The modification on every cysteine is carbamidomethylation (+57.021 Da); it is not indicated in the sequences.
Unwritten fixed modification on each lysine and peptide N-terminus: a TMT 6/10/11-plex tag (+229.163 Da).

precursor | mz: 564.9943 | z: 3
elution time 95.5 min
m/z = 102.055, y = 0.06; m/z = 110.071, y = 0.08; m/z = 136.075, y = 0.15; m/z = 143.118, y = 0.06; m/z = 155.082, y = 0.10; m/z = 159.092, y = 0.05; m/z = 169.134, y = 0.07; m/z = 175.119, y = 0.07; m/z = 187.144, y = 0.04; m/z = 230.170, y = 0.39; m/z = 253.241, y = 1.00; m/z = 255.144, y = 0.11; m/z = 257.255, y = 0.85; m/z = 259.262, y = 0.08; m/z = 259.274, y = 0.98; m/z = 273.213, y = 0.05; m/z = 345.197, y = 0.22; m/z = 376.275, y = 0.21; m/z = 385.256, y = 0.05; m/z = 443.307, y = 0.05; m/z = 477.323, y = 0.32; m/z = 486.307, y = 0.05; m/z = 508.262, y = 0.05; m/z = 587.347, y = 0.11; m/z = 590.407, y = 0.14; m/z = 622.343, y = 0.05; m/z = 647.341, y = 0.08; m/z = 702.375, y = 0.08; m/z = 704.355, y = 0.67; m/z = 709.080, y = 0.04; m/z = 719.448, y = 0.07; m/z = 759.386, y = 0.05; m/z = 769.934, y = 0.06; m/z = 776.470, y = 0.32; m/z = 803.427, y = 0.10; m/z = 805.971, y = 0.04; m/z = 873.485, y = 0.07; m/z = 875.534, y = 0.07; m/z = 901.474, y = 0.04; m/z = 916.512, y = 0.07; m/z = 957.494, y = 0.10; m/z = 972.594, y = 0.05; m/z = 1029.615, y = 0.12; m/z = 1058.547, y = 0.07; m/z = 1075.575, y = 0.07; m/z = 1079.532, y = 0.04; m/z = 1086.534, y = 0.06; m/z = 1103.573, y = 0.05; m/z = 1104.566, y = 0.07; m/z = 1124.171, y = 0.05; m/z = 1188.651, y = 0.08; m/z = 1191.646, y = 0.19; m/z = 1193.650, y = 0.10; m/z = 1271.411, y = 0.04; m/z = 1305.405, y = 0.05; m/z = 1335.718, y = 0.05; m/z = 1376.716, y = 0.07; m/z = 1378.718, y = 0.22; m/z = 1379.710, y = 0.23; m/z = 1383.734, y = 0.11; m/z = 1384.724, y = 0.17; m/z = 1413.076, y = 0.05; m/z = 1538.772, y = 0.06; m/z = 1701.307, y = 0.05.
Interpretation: DYRGPVGELTK, probability 99%
PTMs: only the fixed ones
Monoisotopic mass: 1691.9612 Da
Precursor mass error: -0.1 ppm
Matched intensity: 34%
Precursor neutral mass: 1691.961 Da
Order taken from the database: none
Interpreted peaks:
- 102.055: immonium E
- 136.075: immonium Y
- 230.170: cleaved tag
- 345.197: b1
- 376.275: y1
- 477.323: y2
- 508.262: b2
- 590.407: y3
- 647.341: b3-17
- 704.355: b4-17
- 719.448: y4
- 776.470: y5
- 875.534: y6
- 957.494: b7-17
- 972.594: y7
- 1029.615: y8
- 1075.575: a8
- 1086.534: b8-17
- 1103.573: b8

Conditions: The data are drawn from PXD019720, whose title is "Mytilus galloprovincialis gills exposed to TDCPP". The origin of the sample is Mytilus galloprovincialis. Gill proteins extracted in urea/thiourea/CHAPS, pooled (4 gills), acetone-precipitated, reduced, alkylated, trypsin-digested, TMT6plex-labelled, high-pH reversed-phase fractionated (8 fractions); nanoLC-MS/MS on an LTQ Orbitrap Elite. Proteins were subjected to digestion with trypsin. The instrument was LTQ Orbitrap Elite.